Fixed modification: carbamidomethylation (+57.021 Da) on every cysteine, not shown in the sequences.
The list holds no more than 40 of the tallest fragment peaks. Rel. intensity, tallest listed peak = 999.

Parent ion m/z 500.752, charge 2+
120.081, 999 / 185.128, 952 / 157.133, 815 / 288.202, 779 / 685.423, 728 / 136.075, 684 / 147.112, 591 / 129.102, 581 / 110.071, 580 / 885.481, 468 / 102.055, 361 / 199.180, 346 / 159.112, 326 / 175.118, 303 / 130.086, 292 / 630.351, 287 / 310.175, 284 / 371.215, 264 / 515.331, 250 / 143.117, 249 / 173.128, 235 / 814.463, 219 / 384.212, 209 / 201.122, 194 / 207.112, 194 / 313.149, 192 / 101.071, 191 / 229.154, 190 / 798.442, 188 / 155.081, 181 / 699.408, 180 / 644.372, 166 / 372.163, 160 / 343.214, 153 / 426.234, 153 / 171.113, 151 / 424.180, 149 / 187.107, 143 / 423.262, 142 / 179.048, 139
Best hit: DGEYLLYK (0.99)
Modified residues: none | Elemental formula: C47H69N9O15 | Explained intensity: 26% | Bond coverage: 5 of 7 | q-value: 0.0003 | Precursor neutral mass: 999.489 Da
Marked peaks:
147.112: y1 +K
310.175: y2 +Y
423.262: y3 +L
699.408: y5 +YL
885.481: y7 +GE
129.102: y1-H2O
130.086: y1-NH3
102.055: immonium E
136.075: immonium Y

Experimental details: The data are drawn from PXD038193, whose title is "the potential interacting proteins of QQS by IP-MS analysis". Material from Arabidopsis thaliana was analysed. Recorded for this sample: material: anthers; time: flower stage 12-15; genotype: wild type; extract: anti-FLAG immunoprecipitation. Protein cleavage by trypsin. Instrument = LTQ; fragmentation = HCD.